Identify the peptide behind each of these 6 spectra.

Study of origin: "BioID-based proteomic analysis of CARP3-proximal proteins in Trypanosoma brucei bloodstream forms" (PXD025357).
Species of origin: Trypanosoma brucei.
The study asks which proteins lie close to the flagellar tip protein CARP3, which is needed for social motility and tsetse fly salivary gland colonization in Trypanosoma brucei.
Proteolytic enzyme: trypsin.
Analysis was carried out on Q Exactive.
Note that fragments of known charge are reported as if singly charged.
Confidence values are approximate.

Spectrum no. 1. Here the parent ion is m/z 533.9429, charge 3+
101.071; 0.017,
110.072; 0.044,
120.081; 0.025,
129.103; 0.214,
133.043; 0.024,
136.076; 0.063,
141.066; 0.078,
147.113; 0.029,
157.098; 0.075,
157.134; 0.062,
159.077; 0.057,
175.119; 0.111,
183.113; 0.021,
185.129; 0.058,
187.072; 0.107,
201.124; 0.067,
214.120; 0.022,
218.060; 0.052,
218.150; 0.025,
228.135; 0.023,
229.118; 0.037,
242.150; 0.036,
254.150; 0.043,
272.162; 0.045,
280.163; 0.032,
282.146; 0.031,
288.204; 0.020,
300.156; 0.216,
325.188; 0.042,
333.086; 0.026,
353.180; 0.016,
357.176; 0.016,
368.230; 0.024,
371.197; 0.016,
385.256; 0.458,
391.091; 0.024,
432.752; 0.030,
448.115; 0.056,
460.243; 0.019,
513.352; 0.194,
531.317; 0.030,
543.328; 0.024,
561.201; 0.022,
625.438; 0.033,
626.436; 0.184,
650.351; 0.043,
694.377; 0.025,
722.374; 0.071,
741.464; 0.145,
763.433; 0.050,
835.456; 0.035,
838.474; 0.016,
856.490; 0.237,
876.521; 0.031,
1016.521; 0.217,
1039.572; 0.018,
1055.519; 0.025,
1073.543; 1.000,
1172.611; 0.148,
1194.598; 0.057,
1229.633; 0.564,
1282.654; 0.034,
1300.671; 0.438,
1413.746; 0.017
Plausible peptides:
1. ADLAGVGC(+57.02)DDIKPLR	99%
Fragment matches:
m/z 175.12: y1 +R
m/z 288.20: y2 +L
m/z 385.26: y3 +P
m/z 513.35: y4 +K
m/z 626.44: y5 +I
m/z 741.46: y6 +D
m/z 856.49: y7 +D
m/z 1016.52: y8 +C(+57.02)
m/z 1073.54: y9 +G
m/z 1172.61: y10 +V
m/z 1229.63: y11 +G
m/z 1300.67: y12 +A
m/z 1413.75: y13 +L
m/z 187.07: b2 +AD
m/z 300.16: b3 +L
m/z 371.20: b4 +A
m/z 368.23: y3-NH3
m/z 838.47: y7-H2O
m/z 1282.65: y12-H2O
m/z 282.15: b3-H2O
m/z 353.18: b4-H2O
m/z 159.08: a2
m/z 272.16: a3
m/z 129.10: internal-GV-CO
m/z 157.10: internal-GV
m/z 157.13: internal-LA-CO
m/z 185.13: internal-LA
m/z 201.12: internal-DL-CO
m/z 214.12: internal-GVG
m/z 218.06: internal-GC(+57.02)
m/z 228.14: internal-AGV
m/z 229.12: internal-DL
m/z 242.15: internal-LAG
m/z 333.09: internal-GC(+57.02)D
m/z 357.18: internal-DLAG
m/z 391.09: internal-C(+57.02)DD
m/z 448.12: internal-GC(+57.02)DD
m/z 133.04: immonium C(cam)

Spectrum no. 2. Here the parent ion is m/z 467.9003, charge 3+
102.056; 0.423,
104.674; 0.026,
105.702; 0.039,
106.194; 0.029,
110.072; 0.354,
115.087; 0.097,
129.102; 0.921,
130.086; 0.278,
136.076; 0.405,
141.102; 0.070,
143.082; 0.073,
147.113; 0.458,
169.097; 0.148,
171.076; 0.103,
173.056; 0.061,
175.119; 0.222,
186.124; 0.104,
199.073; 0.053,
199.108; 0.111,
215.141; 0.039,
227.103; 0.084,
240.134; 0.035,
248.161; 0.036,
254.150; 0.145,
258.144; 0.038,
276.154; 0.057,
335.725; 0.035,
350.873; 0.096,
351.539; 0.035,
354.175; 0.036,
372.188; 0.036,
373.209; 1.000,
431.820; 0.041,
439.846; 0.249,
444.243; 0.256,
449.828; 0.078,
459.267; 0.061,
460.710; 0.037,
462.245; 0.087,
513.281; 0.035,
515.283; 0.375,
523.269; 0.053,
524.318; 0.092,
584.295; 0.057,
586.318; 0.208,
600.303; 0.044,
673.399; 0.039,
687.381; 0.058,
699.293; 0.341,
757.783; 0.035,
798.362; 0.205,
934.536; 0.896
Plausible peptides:
1. ESEGKGEVAAAPEK	90%
Fragment matches:
m/z 147.11: y1 +K
m/z 276.15: y2 +E
m/z 373.21: y3 +P
m/z 444.24: y4 +A
m/z 515.28: y5 +A
m/z 258.14: y5²⁺
m/z 586.32: y6 +A
m/z 129.10: y1-H2O
m/z 130.09: y1-NH3
m/z 584.30: y12-H2O²⁺
m/z 199.07: b2-H2O
m/z 699.29: b7-H2O
m/z 798.36: b8-H2O
m/z 102.06: a1
m/z 115.09: internal-AA-CO
m/z 141.10: internal-AP-CO
m/z 143.08: internal-AA
m/z 169.10: internal-AP
m/z 186.12: internal-GK
m/z 199.11: internal-PE-CO
m/z 227.10: internal-PE
m/z 240.13: internal-AAP
m/z 372.19: internal-EGKG

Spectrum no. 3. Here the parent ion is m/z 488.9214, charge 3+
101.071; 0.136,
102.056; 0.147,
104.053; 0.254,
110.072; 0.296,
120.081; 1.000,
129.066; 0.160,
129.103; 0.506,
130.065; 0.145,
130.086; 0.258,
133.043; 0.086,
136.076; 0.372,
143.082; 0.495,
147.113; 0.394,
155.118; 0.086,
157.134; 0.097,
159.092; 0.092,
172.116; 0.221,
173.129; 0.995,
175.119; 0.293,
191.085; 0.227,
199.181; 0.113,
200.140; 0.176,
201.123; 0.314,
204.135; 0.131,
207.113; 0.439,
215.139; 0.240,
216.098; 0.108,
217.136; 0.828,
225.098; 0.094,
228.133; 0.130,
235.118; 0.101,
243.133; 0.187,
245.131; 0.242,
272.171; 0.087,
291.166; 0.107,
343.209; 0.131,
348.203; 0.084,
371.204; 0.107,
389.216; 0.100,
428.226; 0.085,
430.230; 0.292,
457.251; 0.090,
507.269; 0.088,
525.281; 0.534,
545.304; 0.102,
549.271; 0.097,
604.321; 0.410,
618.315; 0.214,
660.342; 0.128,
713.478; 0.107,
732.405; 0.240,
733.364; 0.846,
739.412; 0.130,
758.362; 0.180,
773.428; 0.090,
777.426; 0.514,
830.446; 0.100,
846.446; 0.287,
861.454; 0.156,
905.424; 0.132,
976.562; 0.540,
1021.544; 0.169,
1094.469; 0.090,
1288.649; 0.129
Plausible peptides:
1. LSQDPFPLHPGEK	90%
Fragment matches:
m/z 147.11: y1 +K
m/z 430.23: y4 +PGE
m/z 777.43: y7 +PLH
m/z 389.22: y7²⁺
m/z 1021.54: y9 +PF
m/z 201.12: b2 +LS
m/z 129.10: y1-H2O
m/z 130.09: y1-NH3
m/z 173.13: a2
m/z 348.20: internal-PLH
m/z 101.07: immonium Q
m/z 102.06: immonium E
m/z 110.07: immonium H
m/z 120.08: immonium F

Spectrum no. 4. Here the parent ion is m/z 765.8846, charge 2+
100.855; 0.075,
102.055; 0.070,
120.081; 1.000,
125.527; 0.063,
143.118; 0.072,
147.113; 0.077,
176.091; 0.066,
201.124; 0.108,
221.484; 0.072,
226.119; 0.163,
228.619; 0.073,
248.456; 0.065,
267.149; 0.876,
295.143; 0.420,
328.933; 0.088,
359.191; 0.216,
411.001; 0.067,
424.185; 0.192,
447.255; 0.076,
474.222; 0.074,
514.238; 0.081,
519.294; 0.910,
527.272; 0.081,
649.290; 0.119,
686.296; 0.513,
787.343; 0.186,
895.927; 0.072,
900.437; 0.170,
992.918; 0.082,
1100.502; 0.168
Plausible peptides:
1. FFEVGDFGLPQFK	90%
Fragment matches:
m/z 147.11: y1 +K
m/z 519.29: y4 +PQF
m/z 295.14: b2 +FF
m/z 424.19: b3 +E
m/z 267.15: a2
m/z 226.12: internal-PQ
m/z 102.06: immonium E
m/z 120.08: immonium F

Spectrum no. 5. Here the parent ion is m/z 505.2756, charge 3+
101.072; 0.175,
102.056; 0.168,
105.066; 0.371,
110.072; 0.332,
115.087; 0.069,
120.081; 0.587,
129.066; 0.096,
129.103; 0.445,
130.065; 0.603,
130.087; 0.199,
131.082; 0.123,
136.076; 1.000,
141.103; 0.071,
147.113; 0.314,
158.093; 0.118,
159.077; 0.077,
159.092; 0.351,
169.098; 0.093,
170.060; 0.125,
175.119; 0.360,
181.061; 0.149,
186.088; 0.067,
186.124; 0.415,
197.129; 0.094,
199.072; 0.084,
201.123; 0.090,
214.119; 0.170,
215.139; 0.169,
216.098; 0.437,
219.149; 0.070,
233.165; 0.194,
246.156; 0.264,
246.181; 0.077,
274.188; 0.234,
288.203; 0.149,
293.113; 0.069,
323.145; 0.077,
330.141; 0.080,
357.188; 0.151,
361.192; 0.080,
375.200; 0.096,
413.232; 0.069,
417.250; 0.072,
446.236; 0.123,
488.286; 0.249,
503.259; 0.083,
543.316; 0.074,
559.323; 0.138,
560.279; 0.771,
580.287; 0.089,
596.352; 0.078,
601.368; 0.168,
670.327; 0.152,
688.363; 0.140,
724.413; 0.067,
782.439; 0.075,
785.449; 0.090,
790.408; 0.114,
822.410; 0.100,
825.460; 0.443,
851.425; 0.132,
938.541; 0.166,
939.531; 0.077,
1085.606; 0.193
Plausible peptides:
1. SQNVFLTQNHVVK	99%
Fragment matches:
m/z 147.11: y1 +K
m/z 246.18: y2 +V
m/z 596.35: y5 +NHV
m/z 724.41: y6 +Q
m/z 825.46: y7 +T
m/z 413.23: y7²⁺
m/z 938.54: y8 +L
m/z 1085.61: y9 +F
m/z 543.32: y9²⁺
m/z 216.10: b2 +SQ
m/z 330.14: b3 +N
m/z 790.41: b7
m/z 129.10: y1-H2O
m/z 130.09: y1-NH3
m/z 199.07: b2-NH3
m/z 101.07: immonium Q
m/z 110.07: immonium H
m/z 120.08: immonium F

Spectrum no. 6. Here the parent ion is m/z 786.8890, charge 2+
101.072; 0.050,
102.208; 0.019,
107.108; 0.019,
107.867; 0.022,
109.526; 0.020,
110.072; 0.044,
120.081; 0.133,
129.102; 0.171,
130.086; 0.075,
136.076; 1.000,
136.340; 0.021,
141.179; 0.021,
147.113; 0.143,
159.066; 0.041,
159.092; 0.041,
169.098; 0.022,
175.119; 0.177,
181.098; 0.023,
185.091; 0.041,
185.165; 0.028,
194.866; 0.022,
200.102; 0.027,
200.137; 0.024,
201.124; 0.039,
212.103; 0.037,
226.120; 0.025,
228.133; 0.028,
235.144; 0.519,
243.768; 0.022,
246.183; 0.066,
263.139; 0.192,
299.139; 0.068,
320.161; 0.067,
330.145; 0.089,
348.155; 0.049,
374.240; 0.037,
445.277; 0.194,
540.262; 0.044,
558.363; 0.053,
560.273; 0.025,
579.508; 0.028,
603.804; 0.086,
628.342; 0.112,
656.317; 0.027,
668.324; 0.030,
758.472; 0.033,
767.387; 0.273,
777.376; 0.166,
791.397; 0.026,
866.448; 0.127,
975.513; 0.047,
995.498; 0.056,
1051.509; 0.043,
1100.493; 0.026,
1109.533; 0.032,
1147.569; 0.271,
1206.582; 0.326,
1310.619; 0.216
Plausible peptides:
1. VYYGDGC(+57.02)SLIAQVK	99%
Fragment matches:
m/z 147.11: y1 +K
m/z 246.18: y2 +V
m/z 374.24: y3 +Q
m/z 445.28: y4 +A
m/z 558.36: y5 +I
m/z 758.47: y7 +SL
m/z 975.51: y9 +GC(+57.02)
m/z 1147.57: y11 +GD
m/z 1310.62: y12 +Y
m/z 263.14: b2 +VY
m/z 129.10: y1-H2O
m/z 130.09: y1-NH3
m/z 235.14: a2
m/z 200.10: internal-AQ
m/z 201.12: internal-SL
m/z 228.13: internal-QV
m/z 101.07: immonium Q
m/z 136.08: immonium Y